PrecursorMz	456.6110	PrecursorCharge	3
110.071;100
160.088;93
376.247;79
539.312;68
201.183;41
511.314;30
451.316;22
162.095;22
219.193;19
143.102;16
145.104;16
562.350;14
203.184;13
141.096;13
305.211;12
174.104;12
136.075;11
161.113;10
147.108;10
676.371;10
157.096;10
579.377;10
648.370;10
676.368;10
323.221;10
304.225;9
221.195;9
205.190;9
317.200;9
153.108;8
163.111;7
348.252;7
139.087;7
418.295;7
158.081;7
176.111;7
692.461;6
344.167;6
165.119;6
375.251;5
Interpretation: [+304.2054]-AYHAGLK[+304.2054]
Est. probability: 85%
Formula: C49[13C]14H102N16[15N]2O15
Share of listed intensity explained: 46%
Bonds covered: 4 of 6
Neutral mass: 1366.811 Da
Interpreted peaks: 110.071 = imm(H); 376.247 = b1+; 539.312 = b2+; 511.314 = a2+; 451.316 = y1+; 305.211 = intact tag; 136.075 = imm(Y); 676.371 = b3+; 648.370 = a3+; 348.252 = a1+; 692.461 = y4+

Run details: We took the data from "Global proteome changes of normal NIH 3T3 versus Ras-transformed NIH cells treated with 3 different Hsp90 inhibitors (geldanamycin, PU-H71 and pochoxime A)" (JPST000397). The material is from Mus musculus. Sample conditions: material: cultured fibroblast cells; time: 24 h treatment; medium: DMEM with 10% fetal bovine serum; mixed in run: normal NIH-3T3 and Ras-transformed NIH-3T3 cells treated with vehicle (DMSO), geldanamycin, PU-H71 or pochoxime A. Digested with trypsin. Data acquired on TripleTOF 5600.